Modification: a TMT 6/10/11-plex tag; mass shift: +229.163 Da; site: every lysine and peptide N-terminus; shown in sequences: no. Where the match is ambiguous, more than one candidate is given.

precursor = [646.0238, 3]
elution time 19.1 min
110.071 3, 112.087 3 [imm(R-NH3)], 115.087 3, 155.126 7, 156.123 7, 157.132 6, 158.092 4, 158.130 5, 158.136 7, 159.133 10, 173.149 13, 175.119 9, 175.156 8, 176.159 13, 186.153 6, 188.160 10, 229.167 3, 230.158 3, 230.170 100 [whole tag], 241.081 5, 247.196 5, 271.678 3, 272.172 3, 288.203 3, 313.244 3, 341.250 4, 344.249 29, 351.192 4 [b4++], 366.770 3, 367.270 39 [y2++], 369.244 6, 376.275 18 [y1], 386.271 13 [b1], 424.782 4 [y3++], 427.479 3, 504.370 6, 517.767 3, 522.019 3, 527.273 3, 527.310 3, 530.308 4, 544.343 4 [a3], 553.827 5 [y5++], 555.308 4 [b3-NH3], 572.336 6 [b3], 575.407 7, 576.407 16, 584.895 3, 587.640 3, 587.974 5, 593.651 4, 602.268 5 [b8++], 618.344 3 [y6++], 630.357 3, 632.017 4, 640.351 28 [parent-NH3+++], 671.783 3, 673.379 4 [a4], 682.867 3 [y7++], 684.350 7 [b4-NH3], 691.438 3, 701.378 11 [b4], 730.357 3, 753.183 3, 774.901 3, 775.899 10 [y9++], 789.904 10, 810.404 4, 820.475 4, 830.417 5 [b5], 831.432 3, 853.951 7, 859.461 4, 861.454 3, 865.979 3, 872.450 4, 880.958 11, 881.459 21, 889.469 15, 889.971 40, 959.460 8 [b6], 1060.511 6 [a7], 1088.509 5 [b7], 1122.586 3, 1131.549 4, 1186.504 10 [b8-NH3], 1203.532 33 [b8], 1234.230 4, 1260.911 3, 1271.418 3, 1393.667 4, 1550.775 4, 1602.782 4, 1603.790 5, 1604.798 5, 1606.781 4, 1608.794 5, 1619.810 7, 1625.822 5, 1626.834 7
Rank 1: RGEEEEEDKK, 99%
Mods: only the fixed ones
Calculated mass: 1935.0518 Da
Mass error: -1.1 ppm
Intensity explained: 42%
Bonds covered: 8 of 9
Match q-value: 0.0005
Measured neutral mass: 1935.050 Da

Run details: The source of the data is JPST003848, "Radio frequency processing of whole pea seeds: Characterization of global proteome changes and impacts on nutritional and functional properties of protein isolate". The sample was taken from Lathyrus oleraceus subsp. oleraceus. The sample: material: seed protein isolate. The enzyme used for digestion was trypsin. The mass spectrometer used was Q Exactive, with HCD as the fragmentation method.